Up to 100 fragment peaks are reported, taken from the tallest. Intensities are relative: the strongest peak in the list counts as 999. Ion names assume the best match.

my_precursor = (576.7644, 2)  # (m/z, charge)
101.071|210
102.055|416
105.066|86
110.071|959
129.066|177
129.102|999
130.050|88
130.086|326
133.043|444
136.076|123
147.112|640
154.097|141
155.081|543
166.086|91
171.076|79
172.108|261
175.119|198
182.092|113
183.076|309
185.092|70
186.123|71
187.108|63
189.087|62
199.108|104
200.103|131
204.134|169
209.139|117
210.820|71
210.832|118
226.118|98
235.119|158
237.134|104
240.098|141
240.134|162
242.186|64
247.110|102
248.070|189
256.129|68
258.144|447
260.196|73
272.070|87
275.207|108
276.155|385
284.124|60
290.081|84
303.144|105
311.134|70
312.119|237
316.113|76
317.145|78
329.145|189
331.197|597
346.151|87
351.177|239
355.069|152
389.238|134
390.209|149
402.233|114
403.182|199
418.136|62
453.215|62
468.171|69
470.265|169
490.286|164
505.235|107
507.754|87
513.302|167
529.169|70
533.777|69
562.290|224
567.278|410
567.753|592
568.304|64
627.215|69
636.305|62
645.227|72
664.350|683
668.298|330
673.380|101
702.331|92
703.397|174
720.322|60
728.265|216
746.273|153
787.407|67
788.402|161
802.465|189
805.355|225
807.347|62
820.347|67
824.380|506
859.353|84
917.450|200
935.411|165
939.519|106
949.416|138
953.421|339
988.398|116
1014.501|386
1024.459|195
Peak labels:
- 147.11: y1
- 276.16: y2
- 389.24: y3
- 490.29: y4
- 664.35: y6
- 824.38: y7
- 953.42: y8
- 1024.46: y9
- 200.10: b2
- 329.15: b3
- 129.10: y1-H2O
- 130.09: y1-NH3
- 258.14: y2-H2O
- 807.35: y7-NH3
- 935.41: y8-H2O
- 182.09: b2-H2O
- 183.08: b2-NH3
- 311.13: b3-H2O
- 312.12: b3-NH3
- 645.23: b6-H2O
- 746.27: b7-H2O
- 859.35: b8-H2O
- 988.40: b9-H2O
- 101.07: a1
- 172.11: a2
- 567.75: prec-H2O 2+
- 102.06: immonium E
- 133.04: immonium C(cam)
Ranked matches: {"QAEC[+57.0215]SSTIEK": "99%"}
Modified residues: carbamidomethylation on C4; Theoretical neutral mass: 1151.5129 Da; Bond coverage: 8 of 9; Neutral mass: 1151.514 Da

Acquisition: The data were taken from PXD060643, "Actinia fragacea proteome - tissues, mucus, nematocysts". Derived from Actinia fragacea. Sample conditions: extract: SDT buffer protein extract, trypsin digest. Digested with trypsin. Instrument of acquisition: Q Exactive HF.